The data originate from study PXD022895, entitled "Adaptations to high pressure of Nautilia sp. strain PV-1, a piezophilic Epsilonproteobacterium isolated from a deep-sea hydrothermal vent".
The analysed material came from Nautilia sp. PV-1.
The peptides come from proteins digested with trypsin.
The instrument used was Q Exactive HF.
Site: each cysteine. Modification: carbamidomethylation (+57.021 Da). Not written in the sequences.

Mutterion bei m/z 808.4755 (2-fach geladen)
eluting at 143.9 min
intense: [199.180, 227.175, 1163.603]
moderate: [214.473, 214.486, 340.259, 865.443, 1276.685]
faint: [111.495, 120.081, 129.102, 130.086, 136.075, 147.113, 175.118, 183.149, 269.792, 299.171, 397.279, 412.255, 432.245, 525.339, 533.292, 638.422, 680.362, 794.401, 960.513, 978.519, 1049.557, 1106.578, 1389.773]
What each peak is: Imm-F 120.081; y1-H2O 129.102; y1-NH3 130.086; y1 147.113; a2 199.180; b2 227.175; internal IAN 299.171; b3 340.259; internal LIIG 397.279; y4 432.245; y5 533.292; b7 638.422; y6 680.362; y7 794.401; y8 865.443; y9-H2O 960.513; y9 978.519; y10 1049.557; y11 1106.578; y12 1163.603; y13 1276.685; y14 1389.773
Proposed peptide: ILIIGGAIANFTDVAK (confidence 99%)
Mods: none; Molecular formula: C75H126N18O21; Calculated monoisotopic mass: 1614.9345 Da; Intensity explained: 84%; Precursor neutral mass: 1614.936 Da; Order not shown by the fragments: D13-A15